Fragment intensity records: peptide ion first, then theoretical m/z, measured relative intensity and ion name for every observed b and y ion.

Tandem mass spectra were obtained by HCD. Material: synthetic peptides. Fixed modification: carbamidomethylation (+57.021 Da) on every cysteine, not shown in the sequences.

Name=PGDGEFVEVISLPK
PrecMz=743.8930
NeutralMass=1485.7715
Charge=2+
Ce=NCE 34
Product m/z  I  annotation
244.1656  1000  y2
270.1085  282  b3
831.3519  269  b8
456.1725  254  b5
930.4203  209  b9
147.1128  163  y1
603.2409  163  b6
444.2816  157  y4
702.3093  138  b7
155.0815  120  b2
785.4767  120  y7
327.1299  119  b4
1031.6135  116  y9
884.5452  91  y8
1389.7261  90  y13
357.2496  86  y3
557.3657  83  y5
656.4341  74  y6
1043.5044  72  b10
1130.5364  53  b11
1217.6776  47  y11
1332.7046  31  y12
1160.6561  25  y10
1243.6205  22  b12
END

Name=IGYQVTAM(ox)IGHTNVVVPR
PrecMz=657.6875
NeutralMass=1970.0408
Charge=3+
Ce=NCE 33
Product m/z  I  annotation
978.5479  1000  y9
705.8798  792  y13 2+
755.4139  593  y14 2+
272.1717  587  y2
784.4676  560  y7
1091.6320  449  y10
921.5265  390  y8
175.1190  320  y1
371.2401  290  y3
619.8373  285  y11 2+
655.3559  279  y12 2+
683.4199  271  y6
470.3085  219  y4
929.4857  212  y17 2+
334.1761  193  b3
546.3196  170  y10 2+
171.1128  167  b2
819.4432  143  y15 2+
461.2669  141  y8 2+
462.2347  135  b4
1238.6674  132  y11
561.3031  115  b5
1410.7522  106  y13
569.3770  98  y5
489.7776  95  y9 2+
186.1237  68  y3 2+
1309.7045  64  y12
850.4454  60  b16 2+
END

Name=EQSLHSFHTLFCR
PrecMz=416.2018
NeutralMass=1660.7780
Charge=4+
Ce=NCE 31
Product m/z  I  annotation
482.2180  1000  y3
595.3021  492  y4
175.1190  430  y1
335.1496  338  y2
696.3497  281  y5
534.2489  160  b9 2+
534.2582  160  y8 2+
468.8996  147  y11 3+
402.1942  110  y9 3+
602.7877  96  y9 2+
415.1956  86  b7 2+
241.6126  73  y3 2+
298.1547  47  y4 2+
833.4087  39  y6
483.7250  37  b8 2+
258.1085  33  b2
702.8457  27  y11 2+
659.3297  26  y10 2+
980.4771  25  y7
348.6785  24  y5 2+
439.8889  23  y10 3+
458.2245  19  b4
1067.5092  19  y8
496.5627  18  b12 3+
682.3155  9  b6
490.7422  6  y7 2+
829.3839  5  b7
356.5079  2  y8 3+
END

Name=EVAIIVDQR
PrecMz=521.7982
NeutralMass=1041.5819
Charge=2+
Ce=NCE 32
Product m/z  I  annotation
630.3569  1000  y5
303.1775  716  y2
814.4781  604  y7
517.2729  378  y4
300.1554  326  b3
743.4410  296  y6
229.1183  278  b2
418.2045  130  y3
175.1190  119  y1
413.2395  72  b4
315.6821  27  y5 2+
372.2242  23  y6 2+
526.3235  21  b5
457.2769  9  y8 2+
913.5466  6  y8
868.4775  2  b8
END

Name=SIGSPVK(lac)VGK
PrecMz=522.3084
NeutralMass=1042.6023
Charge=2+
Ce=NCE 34
Product m/z  I  annotation
843.4935  1000  y8
699.4399  524  y6
201.1234  378  b2
503.3188  203  y4
541.2980  185  b6
350.2236  151  y6 2+
258.1448  136  b3
204.1343  111  y2
303.2027  93  y3
786.4720  89  y7
147.1128  69  y1
602.3872  45  y5
345.1768  35  b4
393.7396  25  y7 2+
END

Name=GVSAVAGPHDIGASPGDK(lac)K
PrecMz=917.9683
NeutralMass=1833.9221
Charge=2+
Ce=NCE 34
Product m/z  I  annotation
616.3301  1000  y5
347.2289  892  y2
831.4207  430  y8
703.3621  335  y6
1421.7019  314  y14
315.1663  302  b4
1132.5746  286  b13
1293.6433  286  y12
1061.5375  273  b12
1488.7078  267  b17
1219.6066  264  b14
244.1292  236  b3
147.1128  233  y1
1059.5317  199  y10
1350.6648  194  y13
1196.5906  186  y11
944.5048  176  y9
711.3546  165  y14 2+
519.2773  140  y4
157.0972  137  b2
675.8361  134  y13 2+
647.3253  133  y12 2+
891.4319  126  b10
END

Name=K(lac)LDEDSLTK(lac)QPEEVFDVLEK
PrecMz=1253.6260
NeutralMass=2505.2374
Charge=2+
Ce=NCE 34
Product m/z  I  annotation
1204.6096  1000  y10
429.2344  602  b3
750.4033  551  y6
314.2074  551  b2
389.2395  413  y3
488.3079  358  y4
849.4716  339  y7
276.1554  271  y2
558.2770  263  b4
603.3348  260  y5
147.1128  234  y1
673.3039  189  b5
760.3359  184  b6
1633.8319  173  y13
978.5142  141  y8
END

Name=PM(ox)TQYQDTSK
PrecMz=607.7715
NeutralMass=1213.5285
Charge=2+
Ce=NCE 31
Product m/z  I  annotation
245.0954  1000  b2
970.4476  730  y8
741.3414  618  y6
335.1925  537  y3
147.1128  381  y1
869.4000  372  y7
1117.4830  365  y9
450.2195  333  y4
234.1448  307  y2
346.1431  218  b3
578.2780  205  y5
880.3505  131  b7
435.2036  126  y7 2+
559.2451  112  y9 2+
637.2650  95  b5
485.7274  91  y8 2+
1068.4303  90  b9
474.2017  81  b4
981.3982  16  b8
371.1743  8  y6 2+
END

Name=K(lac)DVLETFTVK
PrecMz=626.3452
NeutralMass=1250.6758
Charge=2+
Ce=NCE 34
Product m/z  I  annotation
316.1503  1000  b2
415.2187  693  b3
837.4716  607  y7
936.5400  430  y8
1051.5670  405  y9
724.3876  404  y6
595.3450  348  y5
147.1128  317  y1
347.2289  248  y3
494.2973  149  y4
246.1812  142  y2
528.3028  51  b4
905.4615  23  b7
END

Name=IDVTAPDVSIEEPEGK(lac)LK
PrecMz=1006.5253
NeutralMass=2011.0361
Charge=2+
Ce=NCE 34
Product m/z  I  annotation
743.4298  1000  y6
1512.7792  863  y13
1201.6311  413  y10
229.1183  376  b2
1001.5150  314  y8
872.4724  232  y7
517.3344  224  y4
1300.6995  153  y11
1114.5990  147  y9
328.1867  144  b3
429.2344  130  b4
597.3243  128  b6
1583.8163  92  y14
1415.7264  91  y12
500.2715  87  b5
260.1969  83  y2
460.3130  70  y3
756.8932  58  y13 2+
147.1128  51  y1
1366.6737  50  b13
1684.8640  32  y15
646.3770  29  y5
END

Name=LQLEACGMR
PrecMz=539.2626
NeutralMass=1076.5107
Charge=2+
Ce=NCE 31
Product m/z  I  annotation
836.3753  1000  y7
242.1499  567  b2
723.2913  387  y6
594.2487  292  y5
175.1190  117  y1
523.2115  91  y4
363.1809  79  y3
355.2340  60  b3
964.4339  57  y8
306.1594  28  y2
484.2766  10  b4
482.7206  6  y8 2+
418.6913  5  y7 2+
297.6280  4  y5 2+
903.4063  2  b8
362.1493  2  y6 2+
END

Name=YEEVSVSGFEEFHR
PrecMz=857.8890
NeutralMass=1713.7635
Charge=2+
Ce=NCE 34
Product m/z  I  annotation
1008.4534  1000  y8
1194.5538  911  y10
293.1132  847  b2
422.1558  616  b3
921.4213  382  y7
1107.5217  318  y9
175.1190  277  y1
1293.6222  208  y11
1422.6648  157  y12
588.2889  111  y4
459.2463  111  y3
312.1779  87  y2
717.3315  72  y5
521.2242  62  b4
864.3999  42  y6
597.7805  30  y10 2+
END

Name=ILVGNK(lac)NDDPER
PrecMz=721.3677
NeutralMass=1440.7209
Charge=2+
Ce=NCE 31
Product m/z  I  annotation
227.1754  1000  b2
401.2143  967  y3
1116.4916  837  y9
175.1190  528  y1
1215.5601  428  y10
745.3111  313  y6
608.2836  275  y10 2+
516.2413  229  y4
304.1616  203  y2
473.2173  147  y7 2+
1059.4701  144  y8
530.2387  123  y8 2+
326.2438  87  b3
945.4272  86  y7
631.2682  80  y5
558.7495  50  y9 2+
497.3082  21  b5
697.4243  18  b6
1138.5739  7  b10
664.8257  3  y11 2+
406.2372  2  b7 2+
END